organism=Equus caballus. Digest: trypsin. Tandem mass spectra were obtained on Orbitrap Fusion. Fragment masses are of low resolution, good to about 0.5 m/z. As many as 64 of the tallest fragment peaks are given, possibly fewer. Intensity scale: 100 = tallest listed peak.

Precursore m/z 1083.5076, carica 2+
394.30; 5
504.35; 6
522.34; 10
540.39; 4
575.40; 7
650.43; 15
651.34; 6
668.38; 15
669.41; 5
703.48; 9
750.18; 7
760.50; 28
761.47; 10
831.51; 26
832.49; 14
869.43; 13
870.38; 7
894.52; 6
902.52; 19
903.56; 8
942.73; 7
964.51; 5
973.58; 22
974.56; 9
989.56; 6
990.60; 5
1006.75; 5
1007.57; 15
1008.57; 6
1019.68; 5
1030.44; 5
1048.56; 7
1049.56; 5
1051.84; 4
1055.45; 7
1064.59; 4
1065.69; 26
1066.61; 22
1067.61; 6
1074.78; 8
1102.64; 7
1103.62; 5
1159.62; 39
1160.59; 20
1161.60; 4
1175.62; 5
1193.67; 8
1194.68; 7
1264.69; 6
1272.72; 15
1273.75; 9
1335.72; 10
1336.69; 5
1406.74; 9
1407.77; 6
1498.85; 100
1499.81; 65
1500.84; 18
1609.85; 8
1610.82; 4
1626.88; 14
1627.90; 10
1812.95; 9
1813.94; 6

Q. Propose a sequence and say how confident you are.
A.
#1 GPGAAGEQPELGEAAAGGAAEEAR (99%)

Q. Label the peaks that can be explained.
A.
504.35	y4
575.40	y5
703.48	y7
760.50	y8
831.51	y9
902.52	y10
973.58	y11
1102.64	y12
1159.62	y13
1272.72	y14
1498.85	y16
750.18	y16²⁺
1626.88	y17
1812.95	y19
942.73	y20²⁺
1006.75	y22²⁺
540.39	b7
668.38	b8
894.52	b10
1007.57	b11
1064.59	b12
1193.67	b13
1264.69	b14
1335.72	b15
1406.74	b16
1609.85	y17-NH3
394.30	b6-NH3
522.34	b7-H2O
650.43	b8-H2O
989.56	b11-H2O
1175.62	b13-H2O
1074.78	p-H2O²⁺
669.41	b8 iso1
761.47	y8 iso1
832.49	y9 iso1
903.56	y10 iso1
974.56	y11 iso1
1008.57	b11 iso1
1103.62	y12 iso1
1160.59	y13 iso1
1194.68	b13 iso1
1273.75	y14 iso1
1336.69	b15 iso1
1407.77	b16 iso1
1499.81	y16 iso1
1610.82	y17-NH3 iso1
1627.90	y17 iso1
1813.94	y19 iso1

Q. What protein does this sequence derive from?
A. Golgi resident protein GCP60 (ACBD3, F7CP01), residues 50 to 73.

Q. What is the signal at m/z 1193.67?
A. It is b13 at m/z 1193.67: the first 13 residues (GPGAAGEQPELGE), charge 1+.

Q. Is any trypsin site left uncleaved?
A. No missed cleavages.

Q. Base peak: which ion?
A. The signal at m/z 1498.85 is annotated y16: the last 16 residues (PELGEAAAGGAAEEAR), charge 1+.